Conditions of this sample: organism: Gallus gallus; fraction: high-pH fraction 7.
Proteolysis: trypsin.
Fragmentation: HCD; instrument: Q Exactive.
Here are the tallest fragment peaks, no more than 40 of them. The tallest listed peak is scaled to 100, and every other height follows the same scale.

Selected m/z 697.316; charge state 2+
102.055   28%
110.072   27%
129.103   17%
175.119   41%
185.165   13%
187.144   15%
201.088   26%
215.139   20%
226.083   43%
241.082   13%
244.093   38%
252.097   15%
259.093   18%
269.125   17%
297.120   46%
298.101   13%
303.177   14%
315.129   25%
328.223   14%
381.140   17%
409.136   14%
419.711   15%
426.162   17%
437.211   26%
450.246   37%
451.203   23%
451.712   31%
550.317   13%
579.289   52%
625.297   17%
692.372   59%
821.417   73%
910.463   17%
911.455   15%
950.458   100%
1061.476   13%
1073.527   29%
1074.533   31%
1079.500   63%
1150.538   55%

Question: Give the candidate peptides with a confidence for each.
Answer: ENAEEELEFQR
Conf.: 0.99

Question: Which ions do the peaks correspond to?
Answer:
a(1): 102.055
y(1): 175.119
internal-AE: 201.088
b(2)-18: 226.083
internal-EE-18: 241.082
b(2): 244.093
internal-EE: 259.093
b(3)-18: 297.120
b(3)-17: 298.101
y(2): 303.177
b(3): 315.129
b(4)-18: 426.162
y(3): 450.246
y(4): 579.289
y(5): 692.372
y(6): 821.417
y(7): 950.458
y(8): 1079.500
y(9): 1150.538

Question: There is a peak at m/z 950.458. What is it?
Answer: You are looking at y(7) at m/z 950.458, which corresponds to the last 7 residues (EELEFQR), charge 1+.